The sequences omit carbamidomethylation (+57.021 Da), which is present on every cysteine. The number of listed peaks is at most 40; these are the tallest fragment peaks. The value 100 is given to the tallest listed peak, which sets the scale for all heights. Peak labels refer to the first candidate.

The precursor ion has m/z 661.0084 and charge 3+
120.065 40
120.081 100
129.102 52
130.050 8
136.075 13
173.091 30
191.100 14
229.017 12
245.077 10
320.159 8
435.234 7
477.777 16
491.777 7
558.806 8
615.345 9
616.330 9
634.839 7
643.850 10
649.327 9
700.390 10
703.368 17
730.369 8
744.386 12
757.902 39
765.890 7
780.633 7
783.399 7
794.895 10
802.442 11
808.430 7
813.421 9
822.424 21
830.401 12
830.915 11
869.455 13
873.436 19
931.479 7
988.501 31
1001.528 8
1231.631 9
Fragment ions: 120.081 (F immonium), 120.065 (y1+), 757.902 (b14++), 173.091 (y2-H2O+), 822.424 (b15++), 873.436 (b8+), 191.100 (y2+), 744.386 (b7+), 643.850 (b12++), 245.077 (int DE), 700.390 (b13++), 813.421 (b15-H2O++), 615.345 (b6+), 320.159 (y3-H2O+), 1001.528 (b9+), 931.479 (b17++), 783.399 (y14++), 634.839 (b12-H2O++)
Candidate: KSLSAQEEKITALDEFAT
Estimated probability: 0.99
Mods: none
Chemical formula: C86H141N21O32
Error: -0.9 ppm
Matched intensity: 56%
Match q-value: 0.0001
Organism: Homo sapiens
Neutral mass: 1980.003 Da
Order not shown by the fragments: K1-S4, A5-Q6, I10-A12
Likely also present: KARPFPDGLAEDIDKGEVSARQEL (4+, m/z 661.09): 703.368 (y6+), 802.442 (y7+), 988.501 (y9+), 1231.631 (y11+)

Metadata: organism=Homo sapiens. Experimental condition: material: frontal cortex; clinical group: Alzheimer's disease. Protease for the digest: Lys-N. These are HCD spectra acquired on Orbitrap Eclipse.